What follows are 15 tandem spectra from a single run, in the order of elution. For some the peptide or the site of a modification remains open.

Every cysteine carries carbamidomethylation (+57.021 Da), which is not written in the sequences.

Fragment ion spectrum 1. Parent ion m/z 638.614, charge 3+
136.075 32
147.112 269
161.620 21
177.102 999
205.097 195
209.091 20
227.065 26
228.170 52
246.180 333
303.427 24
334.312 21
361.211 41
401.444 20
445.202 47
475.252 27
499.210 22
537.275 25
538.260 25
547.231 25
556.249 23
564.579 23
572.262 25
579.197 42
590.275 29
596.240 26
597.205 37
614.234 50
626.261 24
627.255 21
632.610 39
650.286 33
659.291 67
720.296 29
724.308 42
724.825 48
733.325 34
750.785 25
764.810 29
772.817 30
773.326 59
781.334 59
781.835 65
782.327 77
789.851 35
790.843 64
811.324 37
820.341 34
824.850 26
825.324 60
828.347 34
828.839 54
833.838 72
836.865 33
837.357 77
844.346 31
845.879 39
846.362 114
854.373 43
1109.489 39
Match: GFEDNNKGYFKDNDVK plus an aluminium ion in place of three protons (+23.958 Da), site not determined
Match probability: 90%
Peak assignments: a2 at 177.102 | y2 at 246.180 | y1 at 147.112 | b2 at 205.097 | y14-18(2+) at 846.362 | y13-17(2+) at 782.327 | y13-18(2+) at 781.835 | y13(2+) at 790.843 | y2-18 at 228.170 | y5 at 614.234 | y12-17(2+) at 724.825 | y7(2+) at 445.202 | y6-18 at 724.308 | y3 at 361.211 | p-18(3+) at 632.610 | y9 at 1109.489 | y5-17 at 597.205 | y12(2+) at 733.325 | immonium Y at 136.075 | b8-18 at 844.346 | b12(2+) at 720.296 | y4 at 475.252

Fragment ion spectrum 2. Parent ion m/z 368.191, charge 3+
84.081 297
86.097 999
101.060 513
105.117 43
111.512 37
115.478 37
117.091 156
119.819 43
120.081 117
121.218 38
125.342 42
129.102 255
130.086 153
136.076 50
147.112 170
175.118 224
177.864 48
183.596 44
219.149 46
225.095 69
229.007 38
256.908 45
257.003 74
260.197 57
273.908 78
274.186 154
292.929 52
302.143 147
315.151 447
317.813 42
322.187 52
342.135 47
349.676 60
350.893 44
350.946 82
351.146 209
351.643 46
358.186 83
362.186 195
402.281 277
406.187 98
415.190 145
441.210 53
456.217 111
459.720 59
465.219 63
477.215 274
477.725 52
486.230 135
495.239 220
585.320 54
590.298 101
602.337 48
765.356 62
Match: LASYLDKVR with a calcium ion in place of two protons (+37.947 Da) (unlocalised)
Match probability: 90%
Peak assignments: immonium L/I at 86.097 | immonium K-17 at 84.081 | y3 at 402.281 | y1 at 175.118 | y8(2+) at 495.239 | p-18(3+) at 362.186 | y2 at 274.186 | b7(2+) at 415.190 | y8-18(2+) at 486.230 | b7-18(2+) at 406.187 | y7(2+) at 459.720 | immonium Y at 136.076

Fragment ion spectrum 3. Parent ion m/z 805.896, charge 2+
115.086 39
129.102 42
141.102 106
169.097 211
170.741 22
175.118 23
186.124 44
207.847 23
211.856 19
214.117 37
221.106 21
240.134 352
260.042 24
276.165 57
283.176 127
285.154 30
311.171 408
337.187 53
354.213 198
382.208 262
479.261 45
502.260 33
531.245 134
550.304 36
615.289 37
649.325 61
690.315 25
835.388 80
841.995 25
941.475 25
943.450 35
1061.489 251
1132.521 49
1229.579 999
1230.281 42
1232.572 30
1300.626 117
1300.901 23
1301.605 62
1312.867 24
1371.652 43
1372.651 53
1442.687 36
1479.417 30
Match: PAAAAPAPEGEFPETR
Match probability: 99%
Elemental formula: C71H107N19O24; Order taken from the database: P1-A2, P8-E9, G10-E11, P13-E14
Peak assignments: y11 at 1229.579 | b4 at 311.171 | b3 at 240.134 | b5 at 382.208 | y9 at 1061.489 | b2 at 169.097 | a5 at 354.213 | y9(2+) at 531.245 | a4 at 283.176 | y12 at 1300.626 | a2 at 141.102 | y7 at 835.388 | y5 at 649.325 | y2 at 276.165 | y13 isotope at 1372.651 | APAP internal at 337.187 | y10 at 1132.521 | b6 at 479.261 | y13 at 1371.652 | y11(2+) at 615.289 | AAA internal at 214.117 | b7 at 550.304 | y14 at 1442.687 | y4 at 502.260 | AAAA internal at 285.154 | y1 at 175.118

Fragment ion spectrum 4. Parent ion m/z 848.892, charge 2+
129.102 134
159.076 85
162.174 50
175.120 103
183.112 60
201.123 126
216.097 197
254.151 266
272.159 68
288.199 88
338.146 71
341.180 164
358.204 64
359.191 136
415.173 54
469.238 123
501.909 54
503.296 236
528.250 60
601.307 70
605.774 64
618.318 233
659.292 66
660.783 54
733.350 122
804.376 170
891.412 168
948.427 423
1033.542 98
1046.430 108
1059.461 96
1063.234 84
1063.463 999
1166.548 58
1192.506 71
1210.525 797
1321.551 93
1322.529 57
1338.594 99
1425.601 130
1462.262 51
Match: ASLSQFN(deam)GSADDTNIR
Match probability: 99%
Elemental formula: C69H109N21O29; Order taken from the database: A1-S2, T13-N14
Peak assignments: y10 at 1063.463 | y11 at 1210.525 | y9 at 948.427 | b3-18 at 254.151 | y4 at 503.296 | y5 at 618.318 | SQ internal at 216.097 | y7 at 804.376 | y8 at 891.412 | b4-18 at 341.180 | b4 at 359.191 | y13 at 1425.601 | SL internal at 201.123 | b5-18 at 469.238 | y6 at 733.350 | y10-17 at 1046.430 | y1 at 175.120 | y12 at 1338.594 | y12-17 at 1321.551 | y2 at 288.199 | b2 at 159.076 | y11-18 at 1192.506 | b3 at 272.159 | y11(2+) at 605.774 | SL-18 internal at 183.112 | y12-18(2+) at 660.783

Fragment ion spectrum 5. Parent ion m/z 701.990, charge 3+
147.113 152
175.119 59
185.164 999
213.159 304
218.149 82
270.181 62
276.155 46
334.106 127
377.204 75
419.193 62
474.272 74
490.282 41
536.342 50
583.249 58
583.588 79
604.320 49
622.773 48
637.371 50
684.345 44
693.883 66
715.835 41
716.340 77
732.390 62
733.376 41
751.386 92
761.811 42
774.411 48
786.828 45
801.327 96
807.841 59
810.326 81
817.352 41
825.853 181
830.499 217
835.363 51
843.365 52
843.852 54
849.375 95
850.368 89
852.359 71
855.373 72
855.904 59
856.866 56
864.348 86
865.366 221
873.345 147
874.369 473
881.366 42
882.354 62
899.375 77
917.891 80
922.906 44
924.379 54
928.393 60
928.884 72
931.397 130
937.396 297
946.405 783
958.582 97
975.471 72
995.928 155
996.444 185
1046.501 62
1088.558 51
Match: LVGSPPGYVGYDEGGQLTEK and a calcium ion in place of two protons (+37.947 Da), position not fixed by the fragments
Match probability: 90%
Peak assignments: a2 at 185.164 | y18(2+) at 946.405 | y16(2+) at 874.369 | b2 at 213.159 | y18-18(2+) at 937.396 | y16-18(2+) at 865.366 | y15(2+) at 825.853 | y19(2+) at 995.928 | y1 at 147.113 | y17(2+) at 917.891 | y8 at 899.375 | y3 at 377.204 | y8-17 at 882.354 | b3 at 270.181 | y7 at 732.390 | y2 at 276.155 | y8-18 at 881.366 | y4 at 490.282

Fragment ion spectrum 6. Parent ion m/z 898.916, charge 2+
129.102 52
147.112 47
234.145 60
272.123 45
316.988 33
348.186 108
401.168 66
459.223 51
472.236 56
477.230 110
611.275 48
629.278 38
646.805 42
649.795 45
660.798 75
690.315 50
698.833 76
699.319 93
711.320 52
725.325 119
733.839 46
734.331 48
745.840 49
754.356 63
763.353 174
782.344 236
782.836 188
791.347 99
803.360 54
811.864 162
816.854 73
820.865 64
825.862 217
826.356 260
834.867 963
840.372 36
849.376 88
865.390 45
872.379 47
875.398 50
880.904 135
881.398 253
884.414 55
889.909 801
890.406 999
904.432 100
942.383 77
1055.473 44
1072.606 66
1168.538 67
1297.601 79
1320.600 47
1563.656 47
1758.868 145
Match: VGDEVEIIGLQEENSK with a calcium ion in place of two protons (+37.947 Da); the site is not settled
Match probability: 90%
Peak assignments: p-17(2+) at 890.406 | p-18(2+) at 889.909 | y13(2+) at 763.353 | y14-18(2+) at 811.864 | y4 at 477.230 | y3 at 348.186 | y15(2+) at 849.376 | y11 at 1297.601 | y8 at 942.383 | y12(2+) at 698.833 | y10 at 1168.538 | b4 at 401.168 | y14(2+) at 820.865 | y13-18(2+) at 754.356 | y2 at 234.145 | a2 at 129.102 | y4-18 at 459.223 | y12-17(2+) at 690.315 | b6-18 at 611.275 | y1 at 147.112 | b14 at 1563.656 | b12 at 1320.600 | b3 at 272.123 | y9 at 1055.473 | b6 at 629.278 | y15-18(2+) at 840.372

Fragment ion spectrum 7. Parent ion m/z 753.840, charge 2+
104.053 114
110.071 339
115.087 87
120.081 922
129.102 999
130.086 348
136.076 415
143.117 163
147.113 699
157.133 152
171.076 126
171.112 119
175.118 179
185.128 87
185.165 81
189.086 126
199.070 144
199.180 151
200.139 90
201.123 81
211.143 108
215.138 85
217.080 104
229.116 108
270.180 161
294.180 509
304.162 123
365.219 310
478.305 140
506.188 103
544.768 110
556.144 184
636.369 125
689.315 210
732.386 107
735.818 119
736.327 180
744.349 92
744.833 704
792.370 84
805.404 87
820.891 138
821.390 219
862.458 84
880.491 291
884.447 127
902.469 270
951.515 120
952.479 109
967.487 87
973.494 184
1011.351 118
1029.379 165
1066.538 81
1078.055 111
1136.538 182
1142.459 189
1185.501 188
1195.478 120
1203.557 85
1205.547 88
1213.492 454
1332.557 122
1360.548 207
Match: ESSDDAPFSALAFK + a sodium ion in place of a proton (+21.982 Da) (site open)
Match probability: 90%
Peak assignments: y1-18 at 129.102 | immonium F at 120.081 | p-18(2+) at 744.833 | y1 at 147.113 | y2 at 294.180 | b12 at 1213.492 | y1-17 at 130.086 | y3 at 365.219 | y8 at 880.491 | y13(2+) at 689.315 | b13 at 1360.548 | b11 at 1142.459 | a12 at 1185.501 | b5 at 556.144 | b10 at 1029.379 | AL-28 internal at 157.133 | b2-18 at 199.070 | y4 at 478.305 | a2 at 189.086 | y6 at 636.369 | a13 at 1332.557 | b12-18 at 1195.478 | y9 at 951.515 | b10-18 at 1011.351 | b2 at 217.080 | AL internal at 185.128 | y11 at 1203.557 | y10 at 1066.538

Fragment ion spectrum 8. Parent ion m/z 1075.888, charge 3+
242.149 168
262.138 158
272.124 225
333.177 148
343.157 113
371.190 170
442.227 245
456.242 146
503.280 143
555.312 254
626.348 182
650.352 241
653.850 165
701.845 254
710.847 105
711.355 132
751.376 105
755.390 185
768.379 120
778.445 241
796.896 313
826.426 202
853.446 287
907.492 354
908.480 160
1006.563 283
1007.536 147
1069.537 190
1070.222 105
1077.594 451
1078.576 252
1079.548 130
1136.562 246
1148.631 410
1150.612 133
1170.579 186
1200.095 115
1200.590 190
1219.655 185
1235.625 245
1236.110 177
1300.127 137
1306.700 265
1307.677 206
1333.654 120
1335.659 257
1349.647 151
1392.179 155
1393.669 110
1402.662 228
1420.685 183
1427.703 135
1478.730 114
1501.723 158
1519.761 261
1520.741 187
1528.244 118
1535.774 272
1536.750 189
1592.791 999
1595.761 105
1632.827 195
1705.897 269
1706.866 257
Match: AVAEALAEAKDTYSVIGGGDSAAAVEKFGLADK selected as M+1
Match probability: 99%
Elemental formula: C141H226N36O50; Order taken from the database: A1-A3, K10-D11, G29-L30, D32-K33
Peak assignments: y17 at 1592.791 | y10 at 1077.594 | y11 at 1148.631 | y8 at 907.492 | y17(2+) at 796.896 | y18(2+) at 853.446 | y9 at 1006.563 | y16 at 1535.774 | y18 at 1705.897 | y13 at 1306.700 | b15 at 1519.761 | y27(2+) at 1335.659 | b14-18(2+) at 701.845 | b6 at 555.312 | y25(2+) at 1235.625 | b5 at 442.227 | y6 at 650.352 | y7 at 778.445 | b14-18 at 1402.662 | AEA internal at 272.124 | b9 at 826.426 | b16 at 1632.827 | b11 at 1069.537 | y24(2+) isotope at 1200.590 | b12 at 1170.579 | y12 at 1219.655 | b8 at 755.390 | b14 at 1420.685 | b7 at 626.348 | b4 at 371.190 | b3 at 242.149 | y13(2+) at 653.850 | b15-18 at 1501.723 | y2 at 262.138 | y28(2+) at 1392.179 | y3 at 333.177 | y5 at 503.280 | y26(2+) at 1300.127 | y29(2+) at 1427.703 | y14(2+) at 711.355 | b13 at 1333.654 | y16(2+) at 768.379 | y24(2+) at 1200.095 | y15 at 1478.730 | b14(2+) at 710.847 | b15-18(2+) at 751.376

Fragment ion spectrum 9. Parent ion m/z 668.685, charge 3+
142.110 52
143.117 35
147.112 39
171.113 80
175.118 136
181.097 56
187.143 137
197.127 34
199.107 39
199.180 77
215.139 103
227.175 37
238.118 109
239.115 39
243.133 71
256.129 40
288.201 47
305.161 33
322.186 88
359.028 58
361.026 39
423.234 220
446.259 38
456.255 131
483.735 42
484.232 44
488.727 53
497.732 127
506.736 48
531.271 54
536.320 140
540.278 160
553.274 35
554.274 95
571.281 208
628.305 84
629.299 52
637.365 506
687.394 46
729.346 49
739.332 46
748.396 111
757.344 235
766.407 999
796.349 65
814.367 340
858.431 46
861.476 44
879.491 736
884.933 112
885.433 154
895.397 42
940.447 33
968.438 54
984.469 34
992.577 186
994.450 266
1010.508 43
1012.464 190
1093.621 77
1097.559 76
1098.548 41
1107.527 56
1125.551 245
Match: ERAVN(deam)GEGPTLIETLTFR
Match probability: 99%
Elemental formula: C87H142N24O30; Order taken from the database: E1-V4
Peak assignments: y6 at 766.407 | y7 at 879.491 | y5 at 637.365 | b8 at 814.367 | b10-18 at 994.450 | b11 at 1125.551 | b7 at 757.344 | y3 at 423.234 | b5 at 571.281 | b10 at 1012.464 | y8 at 992.577 | y4 at 536.320 | TL-28 internal at 187.143 | y1 at 175.118 | b4 at 456.255 | b10-18(2+) at 497.732 | y6-18 at 748.396 | GPT-18 internal at 238.118 | TL internal at 215.139 | b11-18(2+) at 554.274 | y2 at 322.186 | b6 at 628.305 | AV internal at 171.113 | LI-28 internal at 199.180 | y9 at 1093.621 | a11 at 1097.559 | IE internal at 243.133 | b8-18 at 796.349 | PT-18 internal at 181.097 | a7 at 729.346 | b10(2+) at 506.736 | b7-18 at 739.332 | y7-18 at 861.476 | GPT internal at 256.129 | PT internal at 199.107 | LI internal at 227.175 | b5-18 at 553.274 | AV-28 internal at 143.117 | TL-18 internal at 197.127 | a10 at 984.469 | y2-17 at 305.161

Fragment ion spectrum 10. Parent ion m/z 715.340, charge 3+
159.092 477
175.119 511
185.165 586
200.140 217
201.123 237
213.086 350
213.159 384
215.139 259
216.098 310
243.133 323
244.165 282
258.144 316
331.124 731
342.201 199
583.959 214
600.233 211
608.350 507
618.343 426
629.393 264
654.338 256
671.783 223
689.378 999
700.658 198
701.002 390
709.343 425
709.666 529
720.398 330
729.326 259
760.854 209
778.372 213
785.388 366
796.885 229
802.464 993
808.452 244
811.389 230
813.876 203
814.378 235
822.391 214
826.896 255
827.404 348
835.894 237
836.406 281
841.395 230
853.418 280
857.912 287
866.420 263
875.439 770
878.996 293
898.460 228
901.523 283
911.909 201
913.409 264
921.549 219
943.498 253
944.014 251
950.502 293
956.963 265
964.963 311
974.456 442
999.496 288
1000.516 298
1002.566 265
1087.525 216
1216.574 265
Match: TNDVAGDGTTTATVLAQAMIR and a potassium ion in place of a proton (+37.956 Da), position not fixed by the fragments
Match probability: 90%
Peak assignments: y6 at 689.378 | y7 at 802.464 | b3 at 331.124 | p-17(3+) at 709.666 | y1 at 175.119 | y5 at 618.343 | p-18(3+) at 709.343 | y19(2+) at 964.963 | b2 at 216.098 | y17(2+) at 857.912 | y8 at 901.523 | y9 at 1002.566 | y16-17(2+) isotope at 814.378 | y16(2+) at 822.391 | y16-17(2+) at 813.876

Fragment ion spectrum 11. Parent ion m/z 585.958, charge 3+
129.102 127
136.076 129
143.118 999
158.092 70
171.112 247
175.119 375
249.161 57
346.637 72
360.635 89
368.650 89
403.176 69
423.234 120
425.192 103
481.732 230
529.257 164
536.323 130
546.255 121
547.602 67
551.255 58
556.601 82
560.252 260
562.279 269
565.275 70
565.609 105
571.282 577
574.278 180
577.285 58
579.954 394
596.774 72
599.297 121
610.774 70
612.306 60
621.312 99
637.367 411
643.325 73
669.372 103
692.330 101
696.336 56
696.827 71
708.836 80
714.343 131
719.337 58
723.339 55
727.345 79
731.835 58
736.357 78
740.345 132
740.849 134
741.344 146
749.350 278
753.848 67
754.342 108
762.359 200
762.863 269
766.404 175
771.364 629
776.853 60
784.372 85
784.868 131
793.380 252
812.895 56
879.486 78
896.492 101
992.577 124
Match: AVNGEGPTLIETLTFR, carrying a calcium ion in place of two protons (+37.947 Da) at an undetermined site
Match probability: 90%
Peak assignments: a2 at 143.118 | y5 at 637.367 | p-18(3+) at 579.954 | y1 at 175.119 | y15(3+) at 562.279 | y14(2+) at 793.380 | b2 at 171.112 | y6 at 766.404 | y14(3+) at 529.257 | y14-17(2+) at 784.868 | y4 at 536.323 | y8 at 992.577 | y3 at 423.234 | y14-18(2+) at 784.372 | y13-18(2+) at 727.345 | y7 at 879.486 | y13(2+) at 736.357 | y1-17 at 158.092

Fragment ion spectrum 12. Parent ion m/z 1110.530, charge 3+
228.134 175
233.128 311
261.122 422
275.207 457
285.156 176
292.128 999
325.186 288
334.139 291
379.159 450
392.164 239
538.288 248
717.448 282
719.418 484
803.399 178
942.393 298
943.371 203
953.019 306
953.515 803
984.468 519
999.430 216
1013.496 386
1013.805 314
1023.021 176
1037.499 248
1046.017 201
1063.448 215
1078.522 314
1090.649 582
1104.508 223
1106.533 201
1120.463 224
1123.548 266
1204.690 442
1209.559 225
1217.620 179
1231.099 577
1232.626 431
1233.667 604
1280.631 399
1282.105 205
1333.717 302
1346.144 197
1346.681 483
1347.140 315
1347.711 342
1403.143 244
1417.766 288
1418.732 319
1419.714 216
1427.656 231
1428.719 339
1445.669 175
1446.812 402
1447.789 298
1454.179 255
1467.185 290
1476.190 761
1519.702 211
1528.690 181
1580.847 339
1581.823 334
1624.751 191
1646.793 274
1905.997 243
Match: GYASPYMVTDSDKMEAVLENPYILITDKK and a potassium ion in place of a proton (+37.956 Da), position not fixed by the fragments
Match probability: 40%
Competing matches: something else, 60%
Peak assignments: b3 at 292.128 | y25(2+) at 1476.190 | y9 at 1090.649 | y21(2+) at 1231.099 | y2 at 275.207 | b4 at 379.159 | y10 at 1204.690 | y12 at 1446.812 | y22(2+) at 1280.631 | y11 at 1333.717 | y25-18(2+) at 1467.185 | y6 at 717.448 | PYM internal at 392.164 | b20(2+) at 1120.463 | b19(2+) at 1063.448 | y23(2+) at 1346.144

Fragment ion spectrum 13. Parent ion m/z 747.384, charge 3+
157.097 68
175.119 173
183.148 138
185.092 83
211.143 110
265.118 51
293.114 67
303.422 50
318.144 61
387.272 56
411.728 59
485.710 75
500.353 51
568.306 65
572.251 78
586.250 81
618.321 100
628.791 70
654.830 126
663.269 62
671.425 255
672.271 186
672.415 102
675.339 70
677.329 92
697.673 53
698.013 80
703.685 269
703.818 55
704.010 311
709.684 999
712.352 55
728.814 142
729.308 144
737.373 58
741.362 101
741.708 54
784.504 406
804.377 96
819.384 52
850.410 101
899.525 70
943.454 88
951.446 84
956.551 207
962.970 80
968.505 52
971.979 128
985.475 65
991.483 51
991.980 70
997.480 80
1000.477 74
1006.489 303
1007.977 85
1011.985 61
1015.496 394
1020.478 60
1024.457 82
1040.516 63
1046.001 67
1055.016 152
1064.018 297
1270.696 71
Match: IPSGSVYIDGSGIGDIGNIVLR + a potassium ion in place of a proton (+37.956 Da) (site open)
Match probability: 90%
Peak assignments: y21(3+) at 709.684 | y7 at 784.504 | y20(2+) at 1015.496 | y20-18(2+) at 1006.489 | y21(2+) at 1064.018 | y6 at 671.425 | y9 at 956.551 | y1 at 175.119 | y21-18(2+) at 1055.016 | a2 at 183.148 | y19(2+) at 971.979 | b2 at 211.143 | y16(2+) at 850.410 | p-18(3+) at 741.362 | y20(3+) at 677.329 | y18(2+) at 943.454 | y19-18(2+) at 962.970 | y13 at 1270.696 | y8 at 899.525 | y3 at 387.272 | y14(2+) at 712.352 | p-17(3+) at 741.708 | y4 at 500.353

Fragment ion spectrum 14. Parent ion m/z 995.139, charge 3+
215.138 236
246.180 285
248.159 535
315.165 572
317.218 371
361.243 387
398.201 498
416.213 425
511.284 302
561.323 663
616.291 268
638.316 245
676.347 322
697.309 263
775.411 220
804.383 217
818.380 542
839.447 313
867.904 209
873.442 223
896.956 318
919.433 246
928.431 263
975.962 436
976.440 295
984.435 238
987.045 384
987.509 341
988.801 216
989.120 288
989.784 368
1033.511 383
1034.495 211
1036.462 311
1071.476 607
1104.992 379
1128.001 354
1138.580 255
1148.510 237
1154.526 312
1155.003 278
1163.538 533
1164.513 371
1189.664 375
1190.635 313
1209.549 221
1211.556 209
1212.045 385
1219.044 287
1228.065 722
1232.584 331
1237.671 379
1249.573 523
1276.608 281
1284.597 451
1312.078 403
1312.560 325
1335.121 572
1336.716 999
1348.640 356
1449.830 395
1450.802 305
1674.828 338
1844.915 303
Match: SNLTLEAIAQAENLEVTDEEVDAELTK and a potassium ion in place of a proton (+37.956 Da), position not fixed by the fragments
Match probability: 90%
Peak assignments: y22(2+) at 1228.065 | y5 at 561.323 | y19(2+) at 1071.476 | y24(2+) at 1335.121 | b3 at 315.165 | y2 at 248.159 | y21(2+) at 1163.538 | y11 at 1249.573 | b4-18 at 398.201 | y23(2+) at 1284.597 | b4 at 416.213 | y3 at 361.243 | y9 at 1033.511 | y12 at 1348.640 | y20(2+) at 1128.001 | y6 at 676.347 | y21-18(2+) at 1154.526 | b5-18 at 511.284 | p-18(3+) at 989.120 | y22-18(2+) at 1219.044 | y11-18(2+) at 616.291 | LT internal at 215.138 | y7 at 775.411

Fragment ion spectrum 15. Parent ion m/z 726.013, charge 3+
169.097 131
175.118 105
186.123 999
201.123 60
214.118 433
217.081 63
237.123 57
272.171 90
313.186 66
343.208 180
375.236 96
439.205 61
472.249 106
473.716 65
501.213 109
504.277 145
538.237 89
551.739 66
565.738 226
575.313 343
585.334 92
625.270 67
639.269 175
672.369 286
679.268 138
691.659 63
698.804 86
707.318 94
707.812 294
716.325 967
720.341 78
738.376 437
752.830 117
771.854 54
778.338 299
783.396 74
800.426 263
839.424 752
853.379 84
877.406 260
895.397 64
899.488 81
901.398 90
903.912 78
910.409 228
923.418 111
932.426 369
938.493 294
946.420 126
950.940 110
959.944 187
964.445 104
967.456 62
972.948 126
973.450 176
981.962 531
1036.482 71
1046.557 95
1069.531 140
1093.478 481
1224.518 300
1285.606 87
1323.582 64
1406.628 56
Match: NVVGTYSIEEFVQSLEAPR with a calcium ion in place of two protons (+37.947 Da) (unlocalised)
Match probability: 90%
Peak assignments: a2 at 186.123 | y17(2+) at 981.962 | b2 at 214.118 | y16(2+) at 932.426 | y6 at 672.369 | y7 at 800.426 | y3 at 343.208 | y17-17(2+) at 973.450 | y17-18(2+) at 972.948 | y16-18(2+) at 923.418 | y4 at 472.249 | y1 at 175.118 | y9 at 1046.557 | y5 at 585.334 | y2 at 272.171 | y14(2+) at 853.379 | y8 at 899.488 | p-17(3+) at 720.341 | y15(2+) at 903.912 | y7-17 at 783.396 | b3 at 313.186 | y15-17(2+) at 895.397 | y13(2+) at 771.854

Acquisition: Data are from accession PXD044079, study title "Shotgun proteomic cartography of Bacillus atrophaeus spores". Material from Bacillus atrophaeus ATCC 9372 was analysed. Recorded for this sample: strain: ATCC 9372; material: spores; extract: SDS-PAGE single band, trypsin digest. Proteolytic enzyme: trypsin. The spectra were recorded on Q Exactive HF.